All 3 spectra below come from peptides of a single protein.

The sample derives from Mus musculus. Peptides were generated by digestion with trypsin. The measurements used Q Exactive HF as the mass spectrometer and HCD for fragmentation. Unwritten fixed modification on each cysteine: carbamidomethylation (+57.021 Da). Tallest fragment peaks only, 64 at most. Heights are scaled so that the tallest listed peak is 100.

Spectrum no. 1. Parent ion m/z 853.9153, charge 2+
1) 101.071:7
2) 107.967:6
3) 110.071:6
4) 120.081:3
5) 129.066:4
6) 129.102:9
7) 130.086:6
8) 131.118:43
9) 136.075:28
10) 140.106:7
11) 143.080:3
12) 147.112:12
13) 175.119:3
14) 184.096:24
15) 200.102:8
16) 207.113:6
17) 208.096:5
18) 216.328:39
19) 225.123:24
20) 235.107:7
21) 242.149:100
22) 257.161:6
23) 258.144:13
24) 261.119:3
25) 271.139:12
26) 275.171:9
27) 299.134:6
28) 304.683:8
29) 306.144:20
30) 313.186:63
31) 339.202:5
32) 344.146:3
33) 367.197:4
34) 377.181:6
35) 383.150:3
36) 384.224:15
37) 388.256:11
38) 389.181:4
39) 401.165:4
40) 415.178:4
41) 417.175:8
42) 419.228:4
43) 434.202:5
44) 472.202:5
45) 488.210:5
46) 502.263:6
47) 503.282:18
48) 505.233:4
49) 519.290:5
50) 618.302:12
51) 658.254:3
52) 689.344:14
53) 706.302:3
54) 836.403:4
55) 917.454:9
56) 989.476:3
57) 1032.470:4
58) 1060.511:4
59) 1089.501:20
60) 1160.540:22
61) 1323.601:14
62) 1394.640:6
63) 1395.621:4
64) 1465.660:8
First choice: LQAAYAGDK(succ)ADDIQK
How sure: 0.99
Next best: -
Labelled peaks: imm(Q) = 101.071 | internal AG = 129.066 | y1-H2O+ = 129.102 | y1-NH3+ = 130.086 | imm(Y) = 136.075 | internal AA = 143.080 | y1+ = 147.112 | internal QA = 200.102 | internal AY-CO = 207.113 | b2-NH3+ = 225.123 | internal AY = 235.107 | b2+ = 242.149 | y2-H2O+ = 257.161 | y2-NH3+ = 258.144 | internal QAA = 271.139 | y2+ = 275.171 | internal AAY = 306.144 | b3+ = 313.186 | internal DK(succ) = 344.146 | b4-NH3+ = 367.197 | internal AAYA = 377.181 | b4+ = 384.224 | y3+ = 388.256 | internal GDK(succ) = 401.165 | internal DK(succ)A = 415.178 | internal QAAY = 434.202 | internal AGDK(succ) = 472.202 | y4+ = 503.282 | y5+ = 618.302 | y6+ = 689.344 | y7+ = 917.454 | y10+ = 1160.540 | y11+ = 1323.601 | y12+ = 1394.640

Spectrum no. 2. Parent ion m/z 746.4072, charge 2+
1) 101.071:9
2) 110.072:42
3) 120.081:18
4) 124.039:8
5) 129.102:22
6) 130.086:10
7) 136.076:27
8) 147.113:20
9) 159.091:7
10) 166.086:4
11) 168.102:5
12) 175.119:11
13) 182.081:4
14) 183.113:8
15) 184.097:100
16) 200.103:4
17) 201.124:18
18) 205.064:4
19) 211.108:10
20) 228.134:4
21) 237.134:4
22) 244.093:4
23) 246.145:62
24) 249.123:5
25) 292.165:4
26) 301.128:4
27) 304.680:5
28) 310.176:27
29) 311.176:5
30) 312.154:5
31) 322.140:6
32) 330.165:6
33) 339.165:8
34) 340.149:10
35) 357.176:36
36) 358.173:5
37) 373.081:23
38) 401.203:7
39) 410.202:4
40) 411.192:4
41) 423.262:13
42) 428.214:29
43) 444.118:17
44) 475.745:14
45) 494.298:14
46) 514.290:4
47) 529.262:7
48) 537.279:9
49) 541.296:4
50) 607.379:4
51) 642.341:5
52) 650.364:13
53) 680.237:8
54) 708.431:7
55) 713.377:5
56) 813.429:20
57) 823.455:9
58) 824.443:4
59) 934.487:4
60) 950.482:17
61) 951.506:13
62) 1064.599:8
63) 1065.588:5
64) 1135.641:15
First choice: K(succ)QALQDTLALYK
How sure: 0.99
Next best: -
Labelled peaks: imm(Q) = 101.071 | y1-H2O+ = 129.102 | y1-NH3+ = 130.086 | imm(Y) = 136.076 | y1+ = 147.113 | a1+ = 201.124 | y2-H2O+ = 292.165 | y2+ = 310.176 | internal DTL-H2O = 312.154 | internal DTL = 330.165 | b2-H2O+ = 339.165 | b2-NH3+ = 340.149 | b2+ = 357.176 | internal DTLA = 401.203 | b3-H2O+ = 410.202 | b3-NH3+ = 411.192 | y3+ = 423.262 | b3+ = 428.214 | y4+ = 494.298 | b4+ = 541.296 | y5+ = 607.379 | y6+ = 708.431 | y7+ = 823.455 | y8-NH3+ = 934.487 | y8+ = 951.506 | y9+ = 1064.599 | y10+ = 1135.641

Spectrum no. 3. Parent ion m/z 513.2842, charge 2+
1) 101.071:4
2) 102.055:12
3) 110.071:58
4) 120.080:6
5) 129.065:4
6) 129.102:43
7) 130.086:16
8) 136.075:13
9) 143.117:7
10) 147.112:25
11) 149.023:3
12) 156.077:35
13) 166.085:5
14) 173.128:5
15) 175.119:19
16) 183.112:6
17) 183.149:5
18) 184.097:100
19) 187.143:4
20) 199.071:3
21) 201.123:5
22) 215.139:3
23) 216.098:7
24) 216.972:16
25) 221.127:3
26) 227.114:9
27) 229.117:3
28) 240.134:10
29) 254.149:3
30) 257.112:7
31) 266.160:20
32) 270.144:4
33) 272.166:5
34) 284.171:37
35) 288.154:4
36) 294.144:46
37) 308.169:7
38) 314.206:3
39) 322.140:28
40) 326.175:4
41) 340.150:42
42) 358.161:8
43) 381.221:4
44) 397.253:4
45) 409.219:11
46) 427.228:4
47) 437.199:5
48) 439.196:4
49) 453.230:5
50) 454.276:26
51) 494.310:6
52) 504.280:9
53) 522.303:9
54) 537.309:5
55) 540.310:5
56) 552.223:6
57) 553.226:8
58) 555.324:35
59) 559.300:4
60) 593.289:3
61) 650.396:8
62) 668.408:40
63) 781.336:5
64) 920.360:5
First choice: EK(succ)LTGLHK
How sure: 0.99
Next best: -
Labelled peaks: a1+ = 102.055 | imm(H) = 110.071 | y1-H2O+ = 129.102 | y1-NH3+ = 130.086 | y1+ = 147.112 | y2-H2O+ = 266.160 | y2+ = 284.171 | internal GLH = 308.169 | b2-H2O+ = 340.150 | b2+ = 358.161 | y3+ = 397.253 | internal TGLH = 409.219 | b3-H2O+ = 453.230 | y4+ = 454.276 | precursor-H2O++ = 504.280 | y5-H2O+ = 537.309 | y5+ = 555.324 | y6-H2O+ = 650.396 | y6+ = 668.408

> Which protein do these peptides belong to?
Spectrin beta chain, non-erythrocytic 1 (Sptbn1, Q62261).